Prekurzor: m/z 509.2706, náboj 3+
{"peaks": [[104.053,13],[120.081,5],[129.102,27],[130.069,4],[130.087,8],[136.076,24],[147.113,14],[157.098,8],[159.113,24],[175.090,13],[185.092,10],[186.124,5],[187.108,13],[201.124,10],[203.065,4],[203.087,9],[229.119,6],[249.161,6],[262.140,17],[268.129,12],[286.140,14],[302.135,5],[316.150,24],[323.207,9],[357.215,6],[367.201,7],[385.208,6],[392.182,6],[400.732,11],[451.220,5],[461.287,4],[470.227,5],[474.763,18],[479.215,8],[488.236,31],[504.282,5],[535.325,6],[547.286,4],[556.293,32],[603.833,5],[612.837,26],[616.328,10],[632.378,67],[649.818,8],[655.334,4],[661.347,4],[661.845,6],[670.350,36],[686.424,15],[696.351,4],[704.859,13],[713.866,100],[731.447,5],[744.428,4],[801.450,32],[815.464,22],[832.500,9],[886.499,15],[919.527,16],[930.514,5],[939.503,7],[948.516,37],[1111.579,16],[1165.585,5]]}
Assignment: VSDLYFGKKPEDK
Probability correct: 0.99
Alternatives: none in contention
Modifications: none | Chemical formula: C70H108N16O22 | Mass error: +4.9 ppm | Protein match: Flagella accessory protein D (flaD, Q6LWN9) | Measured neutral mass: 1524.790 Da | Residues the ladder does not order: P10-E11
Identified fragments:
120.081  imm F
129.102  y1-H2O
130.087  y1-NH3
136.076  imm Y
147.113  y1
159.113  a2
186.124  int. GK
187.108  b2
201.124  int. DL-CO
203.065  int. SD
229.119  int. DL
262.140  y2
302.135  b3
316.150  int. SDL
392.182  int. DLY
461.287  int. FGKK
470.227  y4-H2O
474.763  y8++
479.215  int. SDLY
488.236  y4
547.286  y9-H2O++
556.293  y9++
603.833  y10-H2O++
612.837  y10++
616.328  y5
661.347  y11-H2O++
670.350  y11++
704.859  y12-H2O++
713.866  y12++
744.428  y6
801.450  y7
930.514  y8-H2O
948.516  y8
1111.579  y9

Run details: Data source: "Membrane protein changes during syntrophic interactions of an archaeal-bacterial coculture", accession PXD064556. The study's record names Nitratidesulfovibrio vulgaris str. Hildenborough and Methanococcus maripaludis S2. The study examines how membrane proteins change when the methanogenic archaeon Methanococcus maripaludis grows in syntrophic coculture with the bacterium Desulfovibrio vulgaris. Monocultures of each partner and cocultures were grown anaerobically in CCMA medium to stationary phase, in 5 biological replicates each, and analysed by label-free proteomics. Sample details: treatment: monoculture; material: whole cells; medium: CCMA medium, anaerobic, 37 °C; time: stationary phase. The sample was digested using trypsin. The instrument in this experiment was Orbitrap Exploris 480; ions were fragmented by HCD.